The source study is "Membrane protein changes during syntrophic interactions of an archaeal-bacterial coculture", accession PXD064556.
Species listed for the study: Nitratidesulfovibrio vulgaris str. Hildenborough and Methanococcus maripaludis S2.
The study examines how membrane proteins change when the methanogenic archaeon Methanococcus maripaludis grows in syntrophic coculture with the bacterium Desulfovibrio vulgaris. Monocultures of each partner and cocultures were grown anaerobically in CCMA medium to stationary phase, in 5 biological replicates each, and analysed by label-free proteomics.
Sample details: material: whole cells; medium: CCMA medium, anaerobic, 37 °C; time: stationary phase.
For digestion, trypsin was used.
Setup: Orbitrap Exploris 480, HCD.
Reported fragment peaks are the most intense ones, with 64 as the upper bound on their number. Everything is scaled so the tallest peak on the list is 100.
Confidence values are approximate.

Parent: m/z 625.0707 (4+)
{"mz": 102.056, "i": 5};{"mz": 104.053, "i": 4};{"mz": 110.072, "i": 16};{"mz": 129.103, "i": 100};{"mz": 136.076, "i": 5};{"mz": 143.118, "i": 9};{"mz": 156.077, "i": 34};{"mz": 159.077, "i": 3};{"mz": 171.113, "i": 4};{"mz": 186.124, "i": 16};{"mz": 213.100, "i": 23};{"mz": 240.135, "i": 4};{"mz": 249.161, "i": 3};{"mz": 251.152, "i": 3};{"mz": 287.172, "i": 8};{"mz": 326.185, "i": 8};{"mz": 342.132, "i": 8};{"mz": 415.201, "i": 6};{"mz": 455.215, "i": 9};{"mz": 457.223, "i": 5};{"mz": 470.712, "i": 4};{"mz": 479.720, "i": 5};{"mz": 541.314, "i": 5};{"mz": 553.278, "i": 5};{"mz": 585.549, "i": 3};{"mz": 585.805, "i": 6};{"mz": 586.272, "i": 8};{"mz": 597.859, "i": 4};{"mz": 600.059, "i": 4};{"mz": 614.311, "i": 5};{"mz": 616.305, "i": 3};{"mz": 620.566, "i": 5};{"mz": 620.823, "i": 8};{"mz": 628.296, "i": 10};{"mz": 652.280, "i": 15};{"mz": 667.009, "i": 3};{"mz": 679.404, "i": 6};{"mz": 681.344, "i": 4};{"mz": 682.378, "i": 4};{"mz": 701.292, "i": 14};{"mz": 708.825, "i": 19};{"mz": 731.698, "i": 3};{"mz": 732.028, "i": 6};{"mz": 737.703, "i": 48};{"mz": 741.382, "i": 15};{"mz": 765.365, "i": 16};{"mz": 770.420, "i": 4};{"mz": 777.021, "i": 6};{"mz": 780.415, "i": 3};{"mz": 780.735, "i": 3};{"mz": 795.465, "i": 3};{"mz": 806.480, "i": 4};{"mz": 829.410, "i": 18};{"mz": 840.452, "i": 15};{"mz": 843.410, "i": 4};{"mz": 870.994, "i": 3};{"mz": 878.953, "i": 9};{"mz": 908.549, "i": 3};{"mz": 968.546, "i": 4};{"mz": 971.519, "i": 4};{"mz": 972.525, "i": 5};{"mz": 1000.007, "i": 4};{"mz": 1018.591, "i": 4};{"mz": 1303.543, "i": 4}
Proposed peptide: TGKPDEIVKILSEEEKDEMIGH
How sure: very strong
Other candidates: none close
Mods: none
Elemental formula: C107H177N27O39S
Calculated monoisotopic mass: 2496.2418 Da
Explained intensity: 69%
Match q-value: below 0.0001
From protein: Methyl coenzyme M reductase, component A2 (atwA, Q6LZK7)
Residues: 510-531
Organism: Methanococcus maripaludis
Ions assigned:
  102.056 E immonium
  104.053 M immonium
  110.072 H immonium
  143.118 int(IG-CO)
  156.077 y1
  159.077 b2
  171.113 int(IG)
  186.124 int(GK)
  213.100 y2
  287.172 b3
  326.185 y3
  342.132 int(PDE)
  415.201 y7^2
  455.215 int(PDEI)
  457.223 y4
  470.712 y8-H2O^2
  479.720 y8^2
  541.314 b10^2
  553.278 y14^3
  585.549 y20^4
  585.805 y20^4 isotope
  586.272 y5
  597.859 b11^2
  620.566 p-H2O^4
  620.823 p-NH3^4
  628.296 b6
  652.280 y11^2
  667.009 y17^3
  682.378 int(PDEIVK)
  701.292 y6
  708.825 y12^2
  737.703 y19^3
  741.382 b7
  765.365 y13^2
  770.420 b14^2
  829.410 y14^2
  840.452 b8
  878.953 y15^2
  968.546 b9
  1000.007 y17^2
  1303.543 y11